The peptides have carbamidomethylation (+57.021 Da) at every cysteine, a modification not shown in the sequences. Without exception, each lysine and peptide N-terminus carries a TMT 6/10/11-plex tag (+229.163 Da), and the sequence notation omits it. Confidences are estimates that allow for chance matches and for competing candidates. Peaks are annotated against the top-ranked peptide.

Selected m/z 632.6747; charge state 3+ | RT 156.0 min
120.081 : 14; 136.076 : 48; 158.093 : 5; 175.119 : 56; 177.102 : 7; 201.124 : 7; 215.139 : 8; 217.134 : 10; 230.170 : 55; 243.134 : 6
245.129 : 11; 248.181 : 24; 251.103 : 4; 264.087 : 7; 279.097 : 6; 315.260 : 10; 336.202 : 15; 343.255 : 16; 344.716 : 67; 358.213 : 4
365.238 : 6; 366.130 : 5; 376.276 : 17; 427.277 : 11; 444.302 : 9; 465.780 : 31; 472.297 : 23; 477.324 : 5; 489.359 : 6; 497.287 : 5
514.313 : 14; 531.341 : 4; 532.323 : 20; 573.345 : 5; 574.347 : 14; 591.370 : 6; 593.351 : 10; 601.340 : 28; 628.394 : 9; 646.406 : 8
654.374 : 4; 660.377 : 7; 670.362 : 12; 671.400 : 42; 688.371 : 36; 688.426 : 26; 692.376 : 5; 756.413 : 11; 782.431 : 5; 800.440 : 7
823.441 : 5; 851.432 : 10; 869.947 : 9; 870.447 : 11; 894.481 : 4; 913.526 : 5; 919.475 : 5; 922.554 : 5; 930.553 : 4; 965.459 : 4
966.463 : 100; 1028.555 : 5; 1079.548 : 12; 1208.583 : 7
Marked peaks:
y1+ 175.119
y3+ 444.302
y4+ 591.370
y5+ 688.426
y5++ 344.716
y7+ 930.553
y7++ 465.780
b1+ 343.255
b2+ 472.297
b3+ 601.340
b4+ 688.371
b5+ 851.432
b6+ 966.463
b7+ 1079.548
b8+ 1208.583
y1-NH3+ 158.093
y3-NH3+ 427.277
y4-NH3+ 574.347
y5-NH3+ 671.400
y5-NH3++ 336.202
y6-NH3+ 800.440
y7-NH3+ 913.526
y8-NH3+ 1028.555
b4-H2O+ 670.362
a1+ 315.260
a3+ 573.345
a4+ 660.377
a5+ 823.441
int LE-CO 215.139
int PF-CO 217.134
int LE 243.134
int PF 245.129
int SY 251.103
int YD 279.097
int PFL 358.213
int SYD 366.130
int PFLR 514.313
immonium F 120.081
immonium Y 136.076
intact tag 230.170
Proposed sequence: LEESYDLEPFLRR
P(correct): 0.99
Elemental formula: C83[13C]4H135N20[15N]O26; Calculated mass: 1894.9992 Da; Share of listed intensity explained: 79%; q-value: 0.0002; Organism: Homo sapiens; Measured neutral mass: 1895.002 Da; Stretches of unproven order: L11-R12

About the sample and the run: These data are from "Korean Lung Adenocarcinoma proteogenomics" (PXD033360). The material is from Homo sapiens. The sample: material: lung tissue; clinical group: never-smoker lung adenocarcinoma without EGFR or ALK alteration; extract: tryptic peptides, high-pH reversed-phase fraction, global proteome; fraction: 9. Peptides were generated by digestion with trypsin. Fragment spectra were generated by HCD and measured on Q Exactive.